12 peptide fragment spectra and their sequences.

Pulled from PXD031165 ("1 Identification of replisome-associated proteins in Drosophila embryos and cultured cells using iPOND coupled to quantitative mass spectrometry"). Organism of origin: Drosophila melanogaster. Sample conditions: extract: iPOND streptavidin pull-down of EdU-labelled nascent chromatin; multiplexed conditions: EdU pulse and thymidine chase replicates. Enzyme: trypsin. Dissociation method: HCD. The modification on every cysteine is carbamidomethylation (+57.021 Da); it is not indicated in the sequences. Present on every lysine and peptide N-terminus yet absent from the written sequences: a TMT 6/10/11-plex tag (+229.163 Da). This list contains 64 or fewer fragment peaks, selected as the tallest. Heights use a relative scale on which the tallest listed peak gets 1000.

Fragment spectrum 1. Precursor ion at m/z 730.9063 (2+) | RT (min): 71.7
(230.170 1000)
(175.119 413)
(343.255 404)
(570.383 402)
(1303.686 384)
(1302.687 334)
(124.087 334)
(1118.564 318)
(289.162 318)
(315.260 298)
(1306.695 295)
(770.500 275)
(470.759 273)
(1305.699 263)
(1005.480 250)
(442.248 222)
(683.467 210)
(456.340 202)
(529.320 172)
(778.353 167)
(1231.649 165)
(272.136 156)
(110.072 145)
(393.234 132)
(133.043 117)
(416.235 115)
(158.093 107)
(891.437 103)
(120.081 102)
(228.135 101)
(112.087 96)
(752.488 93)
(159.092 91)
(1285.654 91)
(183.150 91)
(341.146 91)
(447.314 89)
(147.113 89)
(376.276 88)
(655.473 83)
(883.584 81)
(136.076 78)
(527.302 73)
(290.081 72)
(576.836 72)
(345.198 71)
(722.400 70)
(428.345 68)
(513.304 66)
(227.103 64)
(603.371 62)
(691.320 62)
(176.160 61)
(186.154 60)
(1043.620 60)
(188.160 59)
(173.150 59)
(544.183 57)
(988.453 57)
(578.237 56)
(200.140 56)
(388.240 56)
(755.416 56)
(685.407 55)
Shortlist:
  LINISLCENR (very strong, 99%)
Precursor mass error: -2.7 ppm | Bond coverage: 9 of 9 | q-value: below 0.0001 | Source protein: Small ribosomal subunit protein uS5m (mRpS5, Q8SYP9) | Measured neutral mass: 1459.798 Da | Order not shown by the fragments: none
Matched peaks: Imm-R-NH3 at 112.087, Imm-C(cam) at 133.043, y1-NH3 at 158.093, y1 at 175.119, int(IN-CO) at 200.140, int(IN) at 228.135, whole tag at 230.170, y2-NH3 at 272.136, y2 at 289.162, int(CE) at 290.081, a1 at 315.260, b1 at 343.255, a2 at 428.345, b2 at 456.340, b3 at 570.383, y4 at 578.237, a4 at 655.473, b4 at 683.467, y5 at 691.320, prec-NH3 2+ at 722.400, b5-H2O at 752.488, b5 at 770.500, y6 at 778.353, b6 at 883.584, y7 at 891.437, y8-NH3 at 988.453, y8 at 1005.480, b7 at 1043.620, y9 at 1118.564

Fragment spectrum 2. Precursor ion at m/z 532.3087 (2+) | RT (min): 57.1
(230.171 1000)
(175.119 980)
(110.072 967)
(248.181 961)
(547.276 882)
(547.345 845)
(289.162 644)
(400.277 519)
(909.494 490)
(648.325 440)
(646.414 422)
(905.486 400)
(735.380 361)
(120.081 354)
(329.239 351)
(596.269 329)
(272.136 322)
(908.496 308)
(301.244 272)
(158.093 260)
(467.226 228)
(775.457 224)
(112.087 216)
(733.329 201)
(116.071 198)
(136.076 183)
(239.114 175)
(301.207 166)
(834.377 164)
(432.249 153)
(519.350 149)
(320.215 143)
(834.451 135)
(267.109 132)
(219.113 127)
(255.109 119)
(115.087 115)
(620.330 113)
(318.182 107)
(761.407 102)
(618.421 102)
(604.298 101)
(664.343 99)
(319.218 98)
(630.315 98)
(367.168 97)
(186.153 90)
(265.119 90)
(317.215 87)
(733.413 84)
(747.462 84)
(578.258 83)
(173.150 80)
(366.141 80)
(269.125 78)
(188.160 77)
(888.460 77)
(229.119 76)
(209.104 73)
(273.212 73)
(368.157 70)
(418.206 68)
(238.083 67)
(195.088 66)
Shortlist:
  VAFVENR (very strong, 99%)
Precursor mass error: +0.3 ppm | Bond coverage: 6 of 6 | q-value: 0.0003 | Source protein: Regulatory protein zeste (Dmel\CG3548, Q9W140) | Measured neutral mass: 1062.603 Da | Order not shown by the fragments: none
Matched peaks: Imm-R-NH3 at 112.087, Imm-F at 120.081, y1-NH3 at 158.093, y1 at 175.119, whole tag at 230.171, y2-NH3 at 272.136, y2 at 289.162, a1 at 301.244, int(AFV) at 318.182, b1 at 329.239, b2 at 400.277, y3 at 418.206, a3 at 519.350, b3 at 547.345, a4 at 618.421, b4 at 646.414, y5 at 664.343, y6 at 735.380, a5 at 747.462, b5 at 775.457

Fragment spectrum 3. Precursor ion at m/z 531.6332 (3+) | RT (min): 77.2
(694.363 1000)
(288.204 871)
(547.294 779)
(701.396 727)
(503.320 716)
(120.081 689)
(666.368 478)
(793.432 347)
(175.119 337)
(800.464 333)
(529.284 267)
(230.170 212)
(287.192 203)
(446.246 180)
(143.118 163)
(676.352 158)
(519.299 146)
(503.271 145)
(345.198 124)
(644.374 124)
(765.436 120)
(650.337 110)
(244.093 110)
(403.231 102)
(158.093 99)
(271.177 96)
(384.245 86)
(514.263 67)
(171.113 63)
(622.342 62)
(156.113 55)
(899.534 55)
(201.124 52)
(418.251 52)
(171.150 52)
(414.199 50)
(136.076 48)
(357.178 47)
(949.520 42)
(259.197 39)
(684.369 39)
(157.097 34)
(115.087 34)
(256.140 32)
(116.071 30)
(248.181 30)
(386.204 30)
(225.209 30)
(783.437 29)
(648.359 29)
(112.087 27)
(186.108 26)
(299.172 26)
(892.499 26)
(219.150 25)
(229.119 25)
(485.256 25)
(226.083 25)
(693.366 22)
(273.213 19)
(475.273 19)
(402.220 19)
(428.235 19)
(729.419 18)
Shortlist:
  DTTFVVGLQDLR (very strong, 99%)
Precursor mass error: +0.3 ppm | Bond coverage: 10 of 11 | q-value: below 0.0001 | Source protein: Presequence protease, mitochondrial (CG3107, Q9V9E3) | Measured neutral mass: 1591.878 Da | Order not shown by the fragments: L8-Q9
Matched peaks: Imm-R-NH3 at 112.087, Imm-F at 120.081, int(GL-CO) at 143.118, int(VG) at 157.097, y1-NH3 at 158.093, int(GL) at 171.113, y1 at 175.119, int(DL-CO) at 201.124, int(DL) at 229.119, whole tag at 230.170, int(QD) at 244.093, y2-NH3 at 271.177, y2 at 288.204, int(GLQ) at 299.172, b1 at 345.198, int(LQD) at 357.178, y3-NH3 at 386.204, y3 at 403.231, int(GLQD) at 414.199, a2 at 418.251, b2-H2O at 428.235, b2 at 446.246, y4-NH3 at 514.263, a3 at 519.299, b3-H2O at 529.284, b3 at 547.294, y5 at 644.374, a4 at 666.368, b4-H2O at 676.352, y6-NH3 at 684.369, b4 at 694.363, y6 at 701.396, a5 at 765.436, y7-NH3 at 783.437, b5 at 793.432, y7 at 800.464, b6 at 892.499, y8 at 899.534, b7 at 949.520

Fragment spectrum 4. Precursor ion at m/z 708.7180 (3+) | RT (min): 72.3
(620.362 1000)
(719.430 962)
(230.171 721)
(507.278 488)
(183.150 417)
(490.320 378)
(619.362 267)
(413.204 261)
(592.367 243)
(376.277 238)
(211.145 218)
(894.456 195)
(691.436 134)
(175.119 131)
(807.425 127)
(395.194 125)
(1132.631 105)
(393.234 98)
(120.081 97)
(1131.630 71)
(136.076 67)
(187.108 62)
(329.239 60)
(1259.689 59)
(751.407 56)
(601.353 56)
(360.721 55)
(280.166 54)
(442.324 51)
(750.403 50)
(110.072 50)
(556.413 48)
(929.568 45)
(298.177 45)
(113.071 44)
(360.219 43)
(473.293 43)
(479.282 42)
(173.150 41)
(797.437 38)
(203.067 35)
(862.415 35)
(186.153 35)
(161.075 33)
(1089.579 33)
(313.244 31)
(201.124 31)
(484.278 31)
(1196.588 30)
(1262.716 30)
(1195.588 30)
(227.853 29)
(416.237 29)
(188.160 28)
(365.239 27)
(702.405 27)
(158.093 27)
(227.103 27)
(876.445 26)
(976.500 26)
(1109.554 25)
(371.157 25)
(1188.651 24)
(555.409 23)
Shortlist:
  YNLVPISDVSGMENK (very strong, 99%)
Precursor mass error: -0.8 ppm | Bond coverage: 12 of 14 | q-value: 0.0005 | Source protein: Replication protein A 70 kDa DNA-binding subunit (RPA1, Q24492) | Measured neutral mass: 2123.132 Da | Order not shown by the fragments: P5-I6, S7-D8
Matched peaks: Imm-Y at 136.076, int(PI-CO) at 183.150, int(VS) at 187.108, int(IS) at 201.124, int(SD) at 203.067, int(PI) at 211.145, whole tag at 230.171, int(PIS-H2O) at 280.166, int(PIS) at 298.177, a1 at 365.239, y1 at 376.277, b1 at 393.234, int(PISD) at 413.204, y2-NH3 at 473.293, a2 at 479.282, y2 at 490.320, b2 at 507.278, a3 at 592.367, y3-H2O at 601.353, y3 at 619.362, b3 at 620.362, a4 at 691.436, b4-NH3 at 702.405, b4 at 719.430, y4 at 750.403, y5 at 807.425, y6-H2O at 876.445, y6 at 894.456, b6 at 929.568, y7-NH3 at 976.500, b8 at 1131.630, y9 at 1195.588, y9 isotope at 1196.588

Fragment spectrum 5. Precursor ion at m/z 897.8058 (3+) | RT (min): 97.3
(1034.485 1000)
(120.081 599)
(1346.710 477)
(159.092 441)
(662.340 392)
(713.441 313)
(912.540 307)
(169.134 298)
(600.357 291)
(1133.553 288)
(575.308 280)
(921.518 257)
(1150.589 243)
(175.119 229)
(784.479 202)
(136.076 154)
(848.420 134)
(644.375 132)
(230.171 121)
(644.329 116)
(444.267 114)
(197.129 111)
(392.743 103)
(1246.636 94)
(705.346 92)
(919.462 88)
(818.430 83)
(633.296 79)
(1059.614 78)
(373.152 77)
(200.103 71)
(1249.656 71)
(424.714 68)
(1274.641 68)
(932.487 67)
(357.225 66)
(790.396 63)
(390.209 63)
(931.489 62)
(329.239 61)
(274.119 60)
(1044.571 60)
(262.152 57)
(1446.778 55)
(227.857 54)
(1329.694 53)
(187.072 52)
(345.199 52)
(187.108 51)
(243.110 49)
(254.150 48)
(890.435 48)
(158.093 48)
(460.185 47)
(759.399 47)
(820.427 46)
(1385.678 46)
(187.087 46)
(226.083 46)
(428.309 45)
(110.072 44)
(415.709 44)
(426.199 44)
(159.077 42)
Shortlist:
  DVMSWADVIVPVGGDGTFLLSAGR (very strong, 99%)
Precursor mass error: +0.6 ppm | Bond coverage: 15 of 23 | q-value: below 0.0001 | Source protein: NAD kinase 2, mitochondrial (Nadk2, A0A0B4KEG0) | Measured neutral mass: 2690.396 Da | Order not shown by the fragments: G13-D15, G16-L20, S21-G23
Matched peaks: Imm-F at 120.081, y1-NH3 at 158.093, int(GT) at 159.077, Imm-W at 159.092, int(VP-CO) at 169.134, y1 at 175.119, int(AD) at 187.072, int(VP) at 197.129, whole tag at 230.171, int(PVG) at 254.150, int(SW) at 274.119, b1 at 345.199, int(WAD) at 373.152, y4 at 390.209, int(PVGGD) at 426.199, b2 at 444.267, int(SWAD) at 460.185, b3 at 575.308, b4-H2O at 644.329, b4 at 662.340, a5 at 820.427, b5 at 848.420, b6 at 919.462, y9 at 921.518, b7 at 1034.485, b8 at 1133.553, y12 at 1150.589, b9 at 1246.636, y13 at 1249.656, y14-NH3 at 1329.694, y14 at 1346.710

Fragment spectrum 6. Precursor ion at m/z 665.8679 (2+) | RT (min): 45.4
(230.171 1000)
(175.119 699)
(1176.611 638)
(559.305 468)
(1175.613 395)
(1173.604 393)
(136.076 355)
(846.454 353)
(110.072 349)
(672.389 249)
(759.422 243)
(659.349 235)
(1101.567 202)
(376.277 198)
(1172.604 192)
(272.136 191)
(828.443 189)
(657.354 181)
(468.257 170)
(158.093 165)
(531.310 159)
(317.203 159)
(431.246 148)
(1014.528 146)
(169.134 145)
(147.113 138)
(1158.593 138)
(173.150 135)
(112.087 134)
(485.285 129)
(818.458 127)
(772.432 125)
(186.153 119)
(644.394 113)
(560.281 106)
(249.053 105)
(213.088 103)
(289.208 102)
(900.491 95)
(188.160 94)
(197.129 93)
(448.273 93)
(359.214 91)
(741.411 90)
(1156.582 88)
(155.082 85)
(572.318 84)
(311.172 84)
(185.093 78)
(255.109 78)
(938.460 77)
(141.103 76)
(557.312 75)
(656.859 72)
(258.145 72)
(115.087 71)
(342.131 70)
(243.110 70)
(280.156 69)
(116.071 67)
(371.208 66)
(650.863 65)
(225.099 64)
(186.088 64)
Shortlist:
  SNQLSSPVNR (very strong, 99%)
Precursor mass error: +0.7 ppm | Bond coverage: 7 of 9 | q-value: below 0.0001 | Source protein: DNA polymerase theta (PolQ, O18475) | Measured neutral mass: 1329.721 Da | Order not shown by the fragments: P7-N9
Matched peaks: Imm-R-NH3 at 112.087, y1-NH3 at 158.093, int(PV-CO) at 169.134, y1 at 175.119, int(SP) at 185.093, int(PV) at 197.129, whole tag at 230.171, int(NQ) at 243.110, y2-NH3 at 272.136, a1 at 289.208, int(PVN) at 311.172, b1 at 317.203, y3-NH3 at 371.208, b2 at 431.246, y4-NH3 at 468.257, y4 at 485.285, a3 at 531.310, b3 at 559.305, y5 at 572.318, a4 at 644.394, prec-H2O 2+ at 656.859, prec-NH3 2+ at 657.354, y6 at 659.349, b4 at 672.389, b5-H2O at 741.411, b5 at 759.422, y7 at 772.432, a6 at 818.458, b6-H2O at 828.443, b6 at 846.454, y8 at 900.491, y9 at 1014.528

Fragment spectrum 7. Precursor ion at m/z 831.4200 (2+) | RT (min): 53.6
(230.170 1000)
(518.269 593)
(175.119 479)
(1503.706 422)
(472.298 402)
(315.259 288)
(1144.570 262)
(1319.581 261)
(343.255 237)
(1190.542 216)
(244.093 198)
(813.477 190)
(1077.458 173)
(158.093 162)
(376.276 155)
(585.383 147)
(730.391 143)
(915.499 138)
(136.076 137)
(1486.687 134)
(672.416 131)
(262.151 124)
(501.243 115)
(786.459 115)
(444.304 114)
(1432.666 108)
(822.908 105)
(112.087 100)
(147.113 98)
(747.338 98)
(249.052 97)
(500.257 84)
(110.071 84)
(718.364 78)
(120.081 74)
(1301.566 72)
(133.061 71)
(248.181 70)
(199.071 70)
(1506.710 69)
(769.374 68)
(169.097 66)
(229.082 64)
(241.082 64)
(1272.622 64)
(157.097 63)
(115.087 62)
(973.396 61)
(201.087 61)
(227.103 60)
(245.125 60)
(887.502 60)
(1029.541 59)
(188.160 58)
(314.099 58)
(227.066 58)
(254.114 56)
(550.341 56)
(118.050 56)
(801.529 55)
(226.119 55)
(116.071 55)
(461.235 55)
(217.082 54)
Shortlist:
  IELSNENDQQSR (very strong, 99%)
Precursor mass error: +2.1 ppm | Bond coverage: 11 of 11 | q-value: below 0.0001 | Source protein: Eukaryotic initiation factor 4B (eIF4B, Q7PLL3) | Measured neutral mass: 1660.825 Da | Order not shown by the fragments: none
Matched peaks: Imm-R-NH3 at 112.087, y1-NH3 at 158.093, y1 at 175.119, whole tag at 230.170, int(NE) at 244.093, y2-NH3 at 245.125, y2 at 262.151, a1 at 315.259, b1 at 343.255, a2 at 444.304, b2 at 472.298, y4-H2O at 500.257, y4-NH3 at 501.243, y4 at 518.269, b3 at 585.383, b4 at 672.416, y6 at 747.338, b5 at 786.459, prec-NH3 2+ at 822.908, a6 at 887.502, b6 at 915.499, y8-NH3 at 973.396, b7 at 1029.541, y9 at 1077.458, b8 at 1144.570, y10 at 1190.542, b9 at 1272.622, y11-H2O at 1301.566, y11 at 1319.581

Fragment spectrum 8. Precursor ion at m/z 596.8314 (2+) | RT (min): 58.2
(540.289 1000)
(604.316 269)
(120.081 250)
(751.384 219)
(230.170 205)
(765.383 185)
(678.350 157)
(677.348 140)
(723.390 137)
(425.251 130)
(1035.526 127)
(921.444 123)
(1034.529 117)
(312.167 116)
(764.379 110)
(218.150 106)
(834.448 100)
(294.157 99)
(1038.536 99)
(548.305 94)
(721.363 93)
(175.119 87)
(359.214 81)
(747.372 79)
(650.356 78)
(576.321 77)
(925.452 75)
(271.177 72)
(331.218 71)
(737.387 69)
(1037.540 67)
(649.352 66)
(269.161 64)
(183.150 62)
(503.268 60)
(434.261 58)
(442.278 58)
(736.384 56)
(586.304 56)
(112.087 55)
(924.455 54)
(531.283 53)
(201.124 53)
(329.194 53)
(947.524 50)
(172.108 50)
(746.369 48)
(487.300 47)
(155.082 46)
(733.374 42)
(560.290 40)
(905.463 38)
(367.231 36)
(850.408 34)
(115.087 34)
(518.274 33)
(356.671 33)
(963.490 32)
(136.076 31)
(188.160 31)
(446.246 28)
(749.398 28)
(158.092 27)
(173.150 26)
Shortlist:
  ESGTFPGRI (very strong, 99%)
Precursor mass error: +2.7 ppm | Bond coverage: 7 of 8 | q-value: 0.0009 | Measured neutral mass: 1191.648 Da | Order not shown by the fragments: P6-G7
Matched peaks: Imm-R-NH3 at 112.087, Imm-F at 120.081, whole tag at 230.170, y2-NH3 at 271.177, a1 at 331.218, b1 at 359.214, y4-NH3 at 425.251, y4 at 442.278, b2 at 446.246, b3 at 503.268, b8 2+ at 531.283, a4 at 576.321, b4-H2O at 586.304, b4 at 604.316, a5 at 723.390, b5-H2O at 733.374, b5 at 751.384, y8 at 834.448, b7 at 905.463

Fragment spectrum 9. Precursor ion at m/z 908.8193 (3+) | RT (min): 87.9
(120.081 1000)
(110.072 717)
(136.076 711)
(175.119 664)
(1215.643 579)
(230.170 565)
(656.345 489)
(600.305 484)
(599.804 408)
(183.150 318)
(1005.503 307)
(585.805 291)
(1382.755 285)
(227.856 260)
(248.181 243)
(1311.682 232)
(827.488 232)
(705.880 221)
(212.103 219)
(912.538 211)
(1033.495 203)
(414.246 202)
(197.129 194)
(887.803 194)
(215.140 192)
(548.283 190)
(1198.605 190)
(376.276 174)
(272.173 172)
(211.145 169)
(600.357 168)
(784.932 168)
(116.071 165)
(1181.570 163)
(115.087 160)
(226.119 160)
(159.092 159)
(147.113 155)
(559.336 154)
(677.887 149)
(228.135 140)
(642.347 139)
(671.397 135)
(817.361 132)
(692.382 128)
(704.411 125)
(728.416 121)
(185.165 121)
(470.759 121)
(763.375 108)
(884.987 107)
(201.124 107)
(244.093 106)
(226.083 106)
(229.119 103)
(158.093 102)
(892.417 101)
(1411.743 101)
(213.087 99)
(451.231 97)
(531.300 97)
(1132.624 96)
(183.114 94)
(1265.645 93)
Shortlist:
  YLRYDEELVVPIIENTPFER (very strong, 99%)
Precursor mass error: -0.5 ppm | Bond coverage: 11 of 19 | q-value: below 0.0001 | Source protein: Probable methylthioribulose-1-phosphate dehydratase (CG11134, Q9VY93) | Measured neutral mass: 2723.436 Da | Order not shown by the fragments: Y1-D5, P11-I12, N15-T16, F18-E19
Matched peaks: Imm-F at 120.081, Imm-Y at 136.076, y1-NH3 at 158.093, y1 at 175.119, int(PI-CO) at 183.150, int(VP) at 197.129, int(PI) at 211.145, int(EN-H2O) at 226.083, y3 2+ at 226.119, whole tag at 230.170, int(EN) at 244.093, y3 at 451.231, b5 2+ at 470.759, y4 at 548.283, b7 2+ at 599.804, b7 2+ isotope at 600.305, b8 2+ at 656.345, b9 2+ at 705.880, y6 at 763.375, y7 at 892.417, y8 at 1005.503, b7-NH3 at 1181.570, b7 at 1198.605, y10 at 1215.643, b8 at 1311.682

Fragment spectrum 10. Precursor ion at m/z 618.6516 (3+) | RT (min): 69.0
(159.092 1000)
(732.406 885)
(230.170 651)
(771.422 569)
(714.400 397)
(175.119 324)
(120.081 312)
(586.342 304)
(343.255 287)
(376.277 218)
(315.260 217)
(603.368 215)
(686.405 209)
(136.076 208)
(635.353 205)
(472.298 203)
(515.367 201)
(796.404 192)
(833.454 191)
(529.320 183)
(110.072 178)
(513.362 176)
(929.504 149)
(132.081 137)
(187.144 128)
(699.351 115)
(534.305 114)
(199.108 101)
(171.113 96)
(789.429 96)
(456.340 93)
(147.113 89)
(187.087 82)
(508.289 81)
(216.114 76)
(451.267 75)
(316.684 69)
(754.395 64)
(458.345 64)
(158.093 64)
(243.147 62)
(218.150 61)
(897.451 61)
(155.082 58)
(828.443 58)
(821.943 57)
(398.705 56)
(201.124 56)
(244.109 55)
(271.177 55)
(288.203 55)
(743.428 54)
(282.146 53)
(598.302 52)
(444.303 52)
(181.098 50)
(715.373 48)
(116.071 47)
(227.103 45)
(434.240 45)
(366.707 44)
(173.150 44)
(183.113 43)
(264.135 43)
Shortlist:
  IEGGQGWTPTM[Oxidation]YIR (very strong, 99%)
Precursor mass error: -0.8 ppm | Bond coverage: 13 of 13 | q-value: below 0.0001 | Source protein: Glycerol-3-phosphate dehydrogenase (Gpo1, Q7K569) | Measured neutral mass: 1852.933 Da | Order not shown by the fragments: none
Matched peaks: Imm-Y at 136.076, y1-NH3 at 158.093, Imm-W at 159.092, int(TP-CO) at 171.113, y1 at 175.119, int(TP-H2O) at 181.098, int(TP) at 199.108, int(GW-CO) at 216.114, whole tag at 230.170, int(GW) at 244.109, y2-NH3 at 271.177, y2 at 288.203, a1 at 315.260, b1 at 343.255, y6-CH4SO 2+ at 366.707, y6 2+ at 398.705, y3-NH3 at 434.240, a2 at 444.303, y3 at 451.267, b2 at 472.298, b3 at 529.320, y4-CH4SO at 534.305, b4 at 586.342, y4 at 598.302, y5-CH4SO at 635.353, a5 at 686.405, y5 at 699.351, b5 at 714.400, y6-CH4SO at 732.406, a6 at 743.428, b6-NH3 at 754.395, b6 at 771.422, y6 at 796.404, y7-CH4SO at 833.454, y7 at 897.451

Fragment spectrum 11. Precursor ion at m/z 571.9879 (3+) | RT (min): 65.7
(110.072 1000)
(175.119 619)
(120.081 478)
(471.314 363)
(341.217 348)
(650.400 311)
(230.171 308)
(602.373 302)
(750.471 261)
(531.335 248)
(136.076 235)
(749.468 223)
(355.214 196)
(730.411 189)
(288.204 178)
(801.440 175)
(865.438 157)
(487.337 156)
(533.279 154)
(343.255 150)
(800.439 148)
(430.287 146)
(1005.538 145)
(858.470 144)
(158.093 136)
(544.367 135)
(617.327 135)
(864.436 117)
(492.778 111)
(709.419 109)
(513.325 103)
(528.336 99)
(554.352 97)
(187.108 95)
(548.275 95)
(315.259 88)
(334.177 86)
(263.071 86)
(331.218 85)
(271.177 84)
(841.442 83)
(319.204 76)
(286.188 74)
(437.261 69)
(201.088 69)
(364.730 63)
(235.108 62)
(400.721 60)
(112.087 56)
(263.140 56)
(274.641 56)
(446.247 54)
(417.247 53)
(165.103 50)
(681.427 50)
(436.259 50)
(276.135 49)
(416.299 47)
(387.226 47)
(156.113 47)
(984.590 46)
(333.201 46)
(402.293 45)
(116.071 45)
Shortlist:
  IQTHFQLAEELR (very strong, 99%)
Precursor mass error: +0.4 ppm | Bond coverage: 9 of 11 | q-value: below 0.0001 | Source protein: UDP-glucose:glycoprotein glucosyltransferase (Uggt, Q09332) | Measured neutral mass: 1712.942 Da | Order not shown by the fragments: T3-H4, A8-E9
Matched peaks: Imm-H at 110.072, Imm-R-NH3 at 112.087, Imm-F at 120.081, y1-NH3 at 158.093, y1 at 175.119, int(AE) at 201.088, whole tag at 230.171, y2-NH3 at 271.177, int(FQ) at 276.135, y2 at 288.204, a1 at 315.259, b1 at 343.255, b4 2+ at 355.214, y3 at 417.247, b2 at 471.314, b6 2+ at 492.778, a3 at 544.367, b3-H2O at 554.352, y5 at 617.327, a4 at 681.427, b4 at 709.419, y6 at 730.411, y7-NH3 at 841.442, y7 at 858.470, y8 at 1005.538

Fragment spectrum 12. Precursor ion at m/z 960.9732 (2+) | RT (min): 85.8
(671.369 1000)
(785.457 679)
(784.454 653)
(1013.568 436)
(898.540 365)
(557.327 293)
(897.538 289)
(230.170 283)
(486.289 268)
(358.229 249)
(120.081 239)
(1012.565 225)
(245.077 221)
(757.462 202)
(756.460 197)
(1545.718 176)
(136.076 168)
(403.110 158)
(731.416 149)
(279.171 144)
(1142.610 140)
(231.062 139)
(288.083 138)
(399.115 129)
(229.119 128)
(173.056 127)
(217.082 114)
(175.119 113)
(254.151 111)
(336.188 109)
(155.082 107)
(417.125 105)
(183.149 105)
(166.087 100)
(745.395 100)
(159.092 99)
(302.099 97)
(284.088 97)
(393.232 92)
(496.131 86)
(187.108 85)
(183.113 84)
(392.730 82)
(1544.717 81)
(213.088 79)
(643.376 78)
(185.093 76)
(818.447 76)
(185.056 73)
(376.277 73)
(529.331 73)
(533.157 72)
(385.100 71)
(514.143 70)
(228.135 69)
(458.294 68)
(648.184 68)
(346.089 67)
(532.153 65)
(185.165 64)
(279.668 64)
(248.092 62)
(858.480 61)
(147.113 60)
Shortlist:
  QQANILDEGDDDVLF (very strong, 99%)
Precursor mass error: +0.2 ppm | Bond coverage: 9 of 14 | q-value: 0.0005 | Source protein: V-type proton ATPase subunit D 1 (Vha36-1, Q9V7D2) | Measured neutral mass: 1919.932 Da | Order not shown by the fragments: E8-V13
Matched peaks: Imm-F at 120.081, y1 at 166.087, whole tag at 230.170, y2 at 279.171, int(DEG-H2O) at 284.088, int(GDD) at 288.083, int(DEG) at 302.099, int(DDD) at 346.089, b1 at 358.229, int(GDDD) at 403.110, int(DEGD) at 417.125, a2 at 458.294, b2 at 486.289, a3 at 529.331, b3 at 557.327, a4 at 643.376, b4 at 671.369, a5 at 756.460, b5 at 784.454, b6 at 897.538, b7 at 1012.565, y14-H2O at 1545.718